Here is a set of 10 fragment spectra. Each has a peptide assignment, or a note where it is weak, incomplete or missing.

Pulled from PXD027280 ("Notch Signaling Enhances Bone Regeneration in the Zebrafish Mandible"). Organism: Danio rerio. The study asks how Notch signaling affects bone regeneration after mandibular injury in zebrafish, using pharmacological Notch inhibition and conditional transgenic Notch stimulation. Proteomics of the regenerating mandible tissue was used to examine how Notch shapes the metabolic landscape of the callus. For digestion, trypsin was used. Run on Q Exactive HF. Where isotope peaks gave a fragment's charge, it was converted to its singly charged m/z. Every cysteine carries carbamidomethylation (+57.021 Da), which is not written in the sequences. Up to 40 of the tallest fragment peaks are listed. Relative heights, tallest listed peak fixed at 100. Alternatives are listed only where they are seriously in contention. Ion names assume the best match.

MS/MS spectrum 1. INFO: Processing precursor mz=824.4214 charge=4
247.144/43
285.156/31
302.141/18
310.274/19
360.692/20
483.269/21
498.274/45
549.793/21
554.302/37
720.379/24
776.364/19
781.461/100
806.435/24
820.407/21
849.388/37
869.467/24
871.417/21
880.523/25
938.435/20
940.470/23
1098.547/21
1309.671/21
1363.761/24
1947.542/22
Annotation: y7 = 781.461, y4 = 498.274, b6 = 554.302, y8 = 880.523, b9 = 869.467, b17-H2O++ = 871.417, b5 = 483.269, b11 = 1098.547, y12 = 1309.671
Best hit: RTGPAATTLNDVM(ox)QAESIIADNEVAVIGFFK (prob. 90%)
Backbone bonds with an ion: 8 of 30 | Organism: Danio rerio | Observed mass: 3293.656 Da

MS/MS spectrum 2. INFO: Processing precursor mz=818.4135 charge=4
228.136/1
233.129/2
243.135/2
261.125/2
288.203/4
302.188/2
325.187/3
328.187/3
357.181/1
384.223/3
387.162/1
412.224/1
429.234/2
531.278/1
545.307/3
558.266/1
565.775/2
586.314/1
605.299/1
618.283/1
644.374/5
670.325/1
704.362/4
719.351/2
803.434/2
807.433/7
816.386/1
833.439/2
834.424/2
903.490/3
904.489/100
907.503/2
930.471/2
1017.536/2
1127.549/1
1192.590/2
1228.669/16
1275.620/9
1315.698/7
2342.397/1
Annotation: y7 = 904.489, y10 = 1228.669, b12 = 1275.620, y6 = 807.433, y11 = 1315.698, y5 = 644.374, b6 = 704.362, y2 = 288.203, PNI internal = 325.187, b3 = 328.187, y4 = 545.307, b7 = 803.434, b4 = 429.234, PY internal = 261.125, LE internal = 243.135, PY-CO internal = 233.129, NI internal = 228.136
Best hit: DVLTQFVEASNAYLEQFSPNIPYVQELR (prob. 90%)
Backbone bonds with an ion: 12 of 27 | Organism: Danio rerio | Observed mass: 3269.625 Da

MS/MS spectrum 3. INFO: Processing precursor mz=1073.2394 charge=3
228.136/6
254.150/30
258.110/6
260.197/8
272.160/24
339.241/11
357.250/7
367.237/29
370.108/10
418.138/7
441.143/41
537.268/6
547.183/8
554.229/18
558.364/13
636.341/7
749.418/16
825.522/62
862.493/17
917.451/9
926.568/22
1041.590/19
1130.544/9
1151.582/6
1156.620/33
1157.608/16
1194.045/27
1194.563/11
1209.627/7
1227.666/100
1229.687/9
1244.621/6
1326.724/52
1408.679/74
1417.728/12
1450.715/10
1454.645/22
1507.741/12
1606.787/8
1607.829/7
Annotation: y12 = 1227.666, y8 = 825.522, y13 = 1326.724, y11 = 1156.620, b3-H2O = 254.150, b4-H2O = 367.237, b3 = 272.160, y9 = 926.568, y10 = 1041.590, y5 = 558.364, CEQE internal = 547.183, y2 = 260.197, CEQ internal = 418.138, PPNIDV internal = 636.341, NI internal = 228.136, PPNID internal = 537.268, EQ internal = 258.110
Best hit: ALSIPPNIDVLLCEQEVVADDTPAVQAVLK (prob. 90%)
Backbone bonds with an ion: 9 of 29 | Organism: Danio rerio | Observed mass: 3216.696 Da

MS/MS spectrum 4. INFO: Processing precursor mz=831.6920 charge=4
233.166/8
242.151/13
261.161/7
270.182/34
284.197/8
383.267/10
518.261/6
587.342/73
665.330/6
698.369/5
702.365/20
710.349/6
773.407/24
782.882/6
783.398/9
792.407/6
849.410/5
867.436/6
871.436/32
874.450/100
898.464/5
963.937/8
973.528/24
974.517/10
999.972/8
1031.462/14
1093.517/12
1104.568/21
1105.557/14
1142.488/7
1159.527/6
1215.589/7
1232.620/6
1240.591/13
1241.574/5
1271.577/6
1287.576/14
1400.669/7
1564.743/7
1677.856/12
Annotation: y8 = 874.450, y5 = 587.342, y9 = 973.528, y7 = 773.407, y10 = 1104.568, y6 = 702.365, b11 = 1240.591, IQ internal = 242.151, b10 = 1093.517, b15-H2O = 1677.856, VIA internal = 284.197, a2 = 233.166, b2 = 261.161, y11-NH3 = 1215.589, b5 = 518.261, y11 = 1232.620, b6 = 665.330, b8 = 867.436, b8-H2O = 849.410
Best hit: FLAGEFTTPEFIQTLVIALQMVTADPETIK (prob. 90%)
Backbone bonds with an ion: 13 of 29 | Observed mass: 3322.739 Da

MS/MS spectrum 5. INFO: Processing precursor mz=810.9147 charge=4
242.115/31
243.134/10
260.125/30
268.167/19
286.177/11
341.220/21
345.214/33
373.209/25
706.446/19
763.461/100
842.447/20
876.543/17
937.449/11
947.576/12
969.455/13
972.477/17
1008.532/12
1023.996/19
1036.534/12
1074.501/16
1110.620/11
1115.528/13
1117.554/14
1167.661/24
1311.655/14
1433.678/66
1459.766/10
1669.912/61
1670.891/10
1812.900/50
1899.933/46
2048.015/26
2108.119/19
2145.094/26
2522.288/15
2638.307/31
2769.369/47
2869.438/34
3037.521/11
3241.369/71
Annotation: y16 = 1669.912, y11 = 1167.661, y10 = 1110.620
Best hit: EYDPIQARQGQDVAPPPNPGPQRTSPTVPK (prob. 60%); or another sequence or form (prob. 40%)
Observed mass: 3239.630 Da

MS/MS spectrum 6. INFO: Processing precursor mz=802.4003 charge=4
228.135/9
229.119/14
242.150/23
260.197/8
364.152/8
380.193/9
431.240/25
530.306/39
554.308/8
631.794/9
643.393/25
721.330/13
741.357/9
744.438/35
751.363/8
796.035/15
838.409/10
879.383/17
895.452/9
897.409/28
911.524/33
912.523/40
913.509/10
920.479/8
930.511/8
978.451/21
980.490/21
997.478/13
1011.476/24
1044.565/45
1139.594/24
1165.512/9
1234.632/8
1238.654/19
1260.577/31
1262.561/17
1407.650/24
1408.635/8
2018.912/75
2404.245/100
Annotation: y9 = 1044.565, y7-H2O = 912.523, y4 = 530.306, y6 = 744.438, y5 = 643.393, y3 = 431.240, b11 = 1139.594, b12 = 1238.654, GLG internal = 228.135, y7 = 930.511
Best hit: IKPAGSEEVVEVYCDQSTGLGGWTLVQQR (prob. 90%)
Backbone bonds with an ion: 8 of 28 | Organism: Danio rerio | Observed mass: 3205.572 Da

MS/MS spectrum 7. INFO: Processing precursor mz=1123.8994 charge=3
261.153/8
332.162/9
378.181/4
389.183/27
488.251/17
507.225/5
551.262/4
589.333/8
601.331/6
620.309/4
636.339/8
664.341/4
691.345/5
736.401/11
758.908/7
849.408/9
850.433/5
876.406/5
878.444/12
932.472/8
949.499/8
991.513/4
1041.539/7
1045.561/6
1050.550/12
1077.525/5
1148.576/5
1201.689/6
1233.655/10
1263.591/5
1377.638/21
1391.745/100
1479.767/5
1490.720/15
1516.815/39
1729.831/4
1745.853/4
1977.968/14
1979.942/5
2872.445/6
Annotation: y13 = 1516.815, b13 = 1377.638, y6 = 736.401, y10 = 1233.655, y2 = 261.153, y5 = 589.333, y13++ = 758.908, b8 = 876.406
Best hit: ISQEPSYALSVSDFTDLPSVQQQLFTNINK (prob. 60%); or another sequence or form (prob. 40%)
Observed mass: 3368.676 Da

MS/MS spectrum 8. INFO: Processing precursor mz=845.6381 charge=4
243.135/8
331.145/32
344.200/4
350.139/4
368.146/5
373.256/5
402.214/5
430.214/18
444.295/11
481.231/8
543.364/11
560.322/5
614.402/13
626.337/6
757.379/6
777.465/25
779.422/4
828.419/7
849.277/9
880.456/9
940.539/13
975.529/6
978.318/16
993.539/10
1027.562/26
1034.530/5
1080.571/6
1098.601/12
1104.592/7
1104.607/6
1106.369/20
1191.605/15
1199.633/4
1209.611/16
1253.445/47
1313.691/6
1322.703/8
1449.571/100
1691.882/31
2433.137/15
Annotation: b3 = 331.145, y9 = 1027.562, y7 = 777.465, b4 = 430.214, y6 = 614.402, y10 = 1098.601, y5 = 543.364, y4 = 444.295, b8 = 828.419, b7 = 757.379, b6 = 626.337, y13 = 1313.691, y3 = 373.256
Best hit: CGLVPVMAEQSNSQSCSSGSGGTASYYAVAVVR (prob. 90%)
Backbone bonds with an ion: 13 of 32 | Organism: Danio rerio | Observed mass: 3378.523 Da

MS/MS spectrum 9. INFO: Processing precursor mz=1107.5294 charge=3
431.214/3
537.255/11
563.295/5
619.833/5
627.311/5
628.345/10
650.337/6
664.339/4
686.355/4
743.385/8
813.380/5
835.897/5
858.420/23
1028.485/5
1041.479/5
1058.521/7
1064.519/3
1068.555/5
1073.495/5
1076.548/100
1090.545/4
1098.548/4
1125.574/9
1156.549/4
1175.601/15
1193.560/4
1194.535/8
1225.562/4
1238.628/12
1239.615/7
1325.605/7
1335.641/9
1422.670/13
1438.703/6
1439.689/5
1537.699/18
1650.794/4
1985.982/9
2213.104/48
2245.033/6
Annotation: y10 = 1076.548, b8 = 858.420, y14 = 1537.699, y11 = 1175.601, y13 = 1422.670, y5 = 537.255, y12 = 1335.641, b11 = 1125.574, b7 = 743.385, y10-H2O = 1058.521, b21 = 2245.033, y6 = 650.337, b16++ = 835.897, b10 = 1068.555, b20++ = 1073.495, b12++ = 619.833, b11++ = 563.295, PLGIMD internal = 627.311, y15 = 1650.794, b4 = 431.214
Best hit: GHHVAQLDPLGIMDADLDSCVPTDIITSSDK (prob. 90%)
Backbone bonds with an ion: 14 of 30 | Organism: Danio rerio | Observed mass: 3319.566 Da

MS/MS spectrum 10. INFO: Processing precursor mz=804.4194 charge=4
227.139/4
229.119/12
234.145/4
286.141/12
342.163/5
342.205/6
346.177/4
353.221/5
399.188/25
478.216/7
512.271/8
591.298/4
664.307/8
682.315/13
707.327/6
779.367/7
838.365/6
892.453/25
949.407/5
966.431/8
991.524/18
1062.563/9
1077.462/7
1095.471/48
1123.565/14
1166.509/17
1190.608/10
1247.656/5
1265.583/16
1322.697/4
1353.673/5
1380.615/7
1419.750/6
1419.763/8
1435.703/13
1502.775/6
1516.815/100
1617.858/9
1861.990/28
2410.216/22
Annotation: y15 = 1516.815, y18 = 1861.990, b9 = 892.453, b10 = 991.524, b7 = 682.315, ID internal = 229.119, PTS internal = 286.141, b12 = 1190.608, b11 = 1062.563, y16 = 1617.858, b7-H2O = 664.307, y14 = 1419.763, b8 = 779.367, y12-H2O = 1247.656, b13 = 1353.673, PFT internal = 346.177, y13 = 1322.697
Best hit: SHAIDSAPIVAQYPFTPPGPPTSLQVSHATK (prob. 90%)
Backbone bonds with an ion: 11 of 30 | Organism: Danio rerio | Observed mass: 3213.648 Da